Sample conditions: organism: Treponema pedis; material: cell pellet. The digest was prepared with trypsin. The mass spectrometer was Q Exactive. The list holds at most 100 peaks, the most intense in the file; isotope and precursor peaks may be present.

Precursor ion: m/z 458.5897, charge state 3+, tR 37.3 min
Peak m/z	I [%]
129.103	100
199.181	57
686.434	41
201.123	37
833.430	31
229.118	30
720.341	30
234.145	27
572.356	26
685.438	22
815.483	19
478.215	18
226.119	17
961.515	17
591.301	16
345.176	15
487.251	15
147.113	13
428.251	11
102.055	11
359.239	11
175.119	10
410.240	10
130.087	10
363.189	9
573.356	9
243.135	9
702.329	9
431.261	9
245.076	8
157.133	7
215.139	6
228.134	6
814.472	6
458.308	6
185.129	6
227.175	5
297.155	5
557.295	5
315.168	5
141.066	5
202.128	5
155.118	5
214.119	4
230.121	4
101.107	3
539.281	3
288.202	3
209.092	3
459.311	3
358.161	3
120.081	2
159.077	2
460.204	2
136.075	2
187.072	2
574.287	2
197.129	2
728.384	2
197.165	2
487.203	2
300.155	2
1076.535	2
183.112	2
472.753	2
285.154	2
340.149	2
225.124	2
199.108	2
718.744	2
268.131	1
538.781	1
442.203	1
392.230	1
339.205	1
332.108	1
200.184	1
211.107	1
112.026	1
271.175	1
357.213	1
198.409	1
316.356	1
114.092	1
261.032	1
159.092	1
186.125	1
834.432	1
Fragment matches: [(147.113, "y1+"), (234.145, "y2+"), (363.189, "y3+"), (478.215, "y4+"), (591.301, "y5+"), (720.341, "y6+"), (833.430, "y7+"), (961.515, "y8+"), (1076.535, "y9+"), (538.781, "y9++"), (574.287, "y10++"), (227.175, "b2+"), (271.175, "b5++"), (392.230, "b7++"), (129.103, "y1-H2O+"), (130.087, "y1-NH3+"), (345.176, "y3-H2O+"), (460.204, "y4-H2O+"), (702.329, "y6-H2O+"), (472.753, "y8-NH3++"), (199.181, "a2+"), (300.155, "internal IAD"), (315.168, "internal ADK"), (332.108, "internal DES"), (340.149, "internal EID-H2O"), (357.213, "internal DKL"), (358.161, "internal EID"), (428.251, "internal IADK"), (487.203, "internal EIDE"), (101.107, "immonium K"), (102.055, "immonium E"), (200.184, "a2+ isotope"), (834.432, "y7+ isotope")]
Ranking:
1) LIADKLEIDESK 99%
Modified residues: none
Elemental formula: C60H104N14O22
Error: +1.7 ppm
Matched intensity: 51%
Backbone bonds with an ion: 10 of 11
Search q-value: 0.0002
Likely interfering peptide: VEINVAIR [z=2] - y1+ 175.119, b2+ 229.118, y2+ 288.202, y3+ 359.239, y4+ 458.308, y5+ 572.356, y6+ 685.438